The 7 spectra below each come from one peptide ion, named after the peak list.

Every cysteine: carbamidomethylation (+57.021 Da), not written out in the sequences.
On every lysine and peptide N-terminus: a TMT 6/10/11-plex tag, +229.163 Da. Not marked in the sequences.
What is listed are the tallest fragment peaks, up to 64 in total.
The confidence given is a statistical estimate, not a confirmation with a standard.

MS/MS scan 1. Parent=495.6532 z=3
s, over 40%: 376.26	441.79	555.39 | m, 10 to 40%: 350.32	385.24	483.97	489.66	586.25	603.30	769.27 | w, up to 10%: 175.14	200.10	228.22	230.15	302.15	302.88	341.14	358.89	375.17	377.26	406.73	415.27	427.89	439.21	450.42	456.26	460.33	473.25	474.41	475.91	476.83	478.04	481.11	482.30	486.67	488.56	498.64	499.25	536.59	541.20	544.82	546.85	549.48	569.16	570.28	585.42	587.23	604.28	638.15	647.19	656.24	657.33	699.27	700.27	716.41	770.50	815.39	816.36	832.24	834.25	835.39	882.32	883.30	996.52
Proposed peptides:
1. EPLSLINLK (confidence 99%)
Modifications: only the fixed ones
Precursor error: -0.1 ppm
Bond coverage: 6 of 8
Order taken from the database: E1-L3
Fragment ions: 302.15 [y3++] | 350.32 [y4-NH3++] | 376.26 [y1] | 377.26 [y1 iso1] | 385.24 [b5++] | 441.79 [b6++] | 555.39 [b8++] | 569.16 [b3] | 570.28 [b3 iso1] | 586.25 [y3-NH3] | 587.23 [y3-NH3 iso1] | 603.30 [y3] | 604.28 [y3 iso1] | 656.24 [b4] | 657.33 [b4 iso1] | 716.41 [y4] | 769.27 [b5] | 882.32 [b6] | 883.30 [b6 iso1] | 996.52 [b7]

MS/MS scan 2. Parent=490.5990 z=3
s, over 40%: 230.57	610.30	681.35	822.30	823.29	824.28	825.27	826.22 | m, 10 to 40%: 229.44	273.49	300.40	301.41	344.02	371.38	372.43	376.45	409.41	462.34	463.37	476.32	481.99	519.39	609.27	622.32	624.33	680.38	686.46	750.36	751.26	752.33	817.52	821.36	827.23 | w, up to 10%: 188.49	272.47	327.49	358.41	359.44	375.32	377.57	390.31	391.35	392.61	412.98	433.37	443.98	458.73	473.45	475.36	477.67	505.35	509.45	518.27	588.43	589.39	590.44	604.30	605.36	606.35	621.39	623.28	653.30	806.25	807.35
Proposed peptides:
1. EAQQMYGGK (confidence 90%)
Modifications: only the fixed ones
Precursor error: +0.1 ppm
Bond coverage: 4 of 8
Order taken from the database: E1-Q4, Y6-G7
Fragment ions: 327.49 [y4++] | 344.02 [b4++] | 376.45 [y1] | 377.57 [y1 iso1] | 392.61 [y5++] | 409.41 [b5++] | 433.37 [y2] | 481.99 [b6-H2O++] | 519.39 [b7++] | 653.30 [y4] | 686.46 [b4] | 817.52 [b5]

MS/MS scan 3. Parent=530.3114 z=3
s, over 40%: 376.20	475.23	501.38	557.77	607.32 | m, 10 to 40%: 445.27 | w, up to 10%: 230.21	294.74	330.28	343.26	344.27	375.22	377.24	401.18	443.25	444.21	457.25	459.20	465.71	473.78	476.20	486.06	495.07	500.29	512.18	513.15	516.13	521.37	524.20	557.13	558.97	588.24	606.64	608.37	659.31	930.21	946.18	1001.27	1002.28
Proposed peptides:
1. DLDDLEALVK (confidence 90%)
Modifications: only the fixed ones
Precursor error: -0.1 ppm
Bond coverage: 5 of 9
Order taken from the database: D1-L5
Fragment ions: 294.74 [y3++] | 330.28 [y4++] | 376.20 [y1] | 377.24 [y1 iso1] | 401.18 [b5++] | 465.71 [b6++] | 475.23 [y2] | 476.20 [y2 iso1] | 501.38 [b7++] | 524.20 [p-H2O+++] | 557.13 [y8-H2O++] | 557.77 [b8++] | 588.24 [y3] | 607.32 [b9++] | 930.21 [b6] | 1001.27 [b7] | 1002.28 [b7 iso1]

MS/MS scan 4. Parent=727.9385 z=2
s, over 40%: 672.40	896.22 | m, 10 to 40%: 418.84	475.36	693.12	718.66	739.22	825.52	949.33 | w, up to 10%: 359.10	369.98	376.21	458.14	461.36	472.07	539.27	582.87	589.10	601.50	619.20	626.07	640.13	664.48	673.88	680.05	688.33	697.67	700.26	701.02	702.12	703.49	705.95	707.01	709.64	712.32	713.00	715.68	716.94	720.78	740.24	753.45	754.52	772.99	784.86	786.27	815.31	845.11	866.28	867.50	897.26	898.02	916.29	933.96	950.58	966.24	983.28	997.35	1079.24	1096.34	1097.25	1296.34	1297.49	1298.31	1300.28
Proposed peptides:
1. EVMLLTYK (confidence 90%)
Modifications: only the fixed ones
Precursor error: +0.3 ppm
Bond coverage: 6 of 7
Order taken from the database: E1-V2
Fragment ions: 376.21 [y1] | 458.14 [b2] | 539.27 [y2] | 589.10 [b3] | 640.13 [y3] | 702.12 [b4] | 718.66 [p-H2O++] | 815.31 [b5] | 866.28 [y5] | 916.29 [b6] | 997.35 [y6]

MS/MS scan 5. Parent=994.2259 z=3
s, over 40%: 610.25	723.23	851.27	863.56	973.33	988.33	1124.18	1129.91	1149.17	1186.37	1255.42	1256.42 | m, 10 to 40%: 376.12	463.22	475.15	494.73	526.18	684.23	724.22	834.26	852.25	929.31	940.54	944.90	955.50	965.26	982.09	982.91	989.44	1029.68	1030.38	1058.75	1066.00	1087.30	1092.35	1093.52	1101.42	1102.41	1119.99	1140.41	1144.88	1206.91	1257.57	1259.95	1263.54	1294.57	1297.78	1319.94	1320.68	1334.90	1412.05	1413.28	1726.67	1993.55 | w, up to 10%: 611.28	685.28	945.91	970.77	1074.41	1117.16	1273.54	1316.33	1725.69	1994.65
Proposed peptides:
1. IIIDNMYYPVTLDVLHQIFSK (confidence 99%)
Modifications: only the fixed ones
Precursor error: +0.3 ppm
Bond coverage: 14 of 20
Order taken from the database: N5-M6, P9-V14
Fragment ions: 376.12 [y1] | 463.22 [y2] | 494.73 [y6++] | 610.25 [y3] | 611.28 [y3 iso1] | 684.23 [b4] | 685.28 [b4 iso1] | 723.23 [y4] | 724.22 [y4 iso1] | 834.26 [y5-NH3] | 851.27 [y5] | 852.25 [y5 iso1] | 863.56 [y13++] | 929.31 [b6] | 940.54 [b14++] | 944.90 [y14++] | 988.33 [y6] | 989.44 [y6 iso1] | 1066.00 [b16++] | 1074.41 [b7-H2O] | 1092.35 [b7] | 1093.52 [b7 iso1] | 1101.42 [y7] | 1102.41 [y7 iso1] | 1129.91 [b17++] | 1140.41 [y17-NH3++ or y17-H2O++] | 1149.17 [y17++] | 1186.37 [b18++] | 1206.91 [y18++] | 1255.42 [b8] | 1259.95 [b19++] | 1263.54 [y19++] | 1294.57 [b20-NH3++ or b20-H2O++] | 1319.94 [y20++] | 1725.69 [y13] | 1726.67 [y13 iso1]

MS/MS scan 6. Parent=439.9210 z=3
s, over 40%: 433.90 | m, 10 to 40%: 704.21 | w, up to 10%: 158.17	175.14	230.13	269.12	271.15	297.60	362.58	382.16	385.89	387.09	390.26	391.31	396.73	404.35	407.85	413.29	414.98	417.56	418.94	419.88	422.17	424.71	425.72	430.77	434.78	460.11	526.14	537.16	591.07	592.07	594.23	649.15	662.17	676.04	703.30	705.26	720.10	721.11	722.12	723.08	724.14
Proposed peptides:
1. APQPTGPPPAR (confidence 85%)
2. anything else (confidence 15%)
Modifications: only the fixed ones
Precursor error: +0.6 ppm
Bond coverage: 4 of 10
Order taken from the database: A1-Q3, P4-T5, P7-A10
Fragment ions: 175.14 [y1] | 362.58 [b5++] | 382.16 [b6-H2O++] | 391.31 [b6++] | 396.73 [y8++] | 422.17 [y4-H2O] | 430.77 [b7-H2O++] | 433.90 [p-H2O+++] | 537.16 [y5] | 594.23 [y6] | 724.14 [b5]

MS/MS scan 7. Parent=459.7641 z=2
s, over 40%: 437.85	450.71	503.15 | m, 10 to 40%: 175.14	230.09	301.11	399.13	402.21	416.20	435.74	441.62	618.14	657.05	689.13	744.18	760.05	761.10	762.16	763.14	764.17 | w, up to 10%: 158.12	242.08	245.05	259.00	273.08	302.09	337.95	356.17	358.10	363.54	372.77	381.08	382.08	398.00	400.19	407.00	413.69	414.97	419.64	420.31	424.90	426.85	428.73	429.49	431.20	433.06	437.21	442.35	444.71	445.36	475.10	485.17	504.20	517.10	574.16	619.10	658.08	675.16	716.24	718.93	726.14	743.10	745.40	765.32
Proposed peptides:
1. ATTPGSR (confidence 95%)
Modifications: only the fixed ones
Precursor error: +0.3 ppm
Bond coverage: 5 of 6
Order taken from the database: P4-G5
Fragment ions: 175.14 [y1] | 245.05 [y2-NH3] | 273.08 [a1] | 301.11 [b1] | 399.13 [y4-NH3] | 400.19 [y4-NH3 iso1] | 402.21 [b2] | 416.20 [y4] | 450.71 [p-H2O++] | 475.10 [a3] | 485.17 [b3-H2O] | 503.15 [b3] | 504.20 [b3 iso1] | 517.10 [y5] | 618.14 [y6] | 619.10 [y6 iso1] | 657.05 [b5] | 658.08 [b5 iso1] | 744.18 [b6]

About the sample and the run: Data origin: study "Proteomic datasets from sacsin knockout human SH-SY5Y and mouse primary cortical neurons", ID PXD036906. Sample from Mus musculus. The proteins were cleaved with trypsin. Fragmentation by CID. Fragment m/z values are accurate only to about 0.5.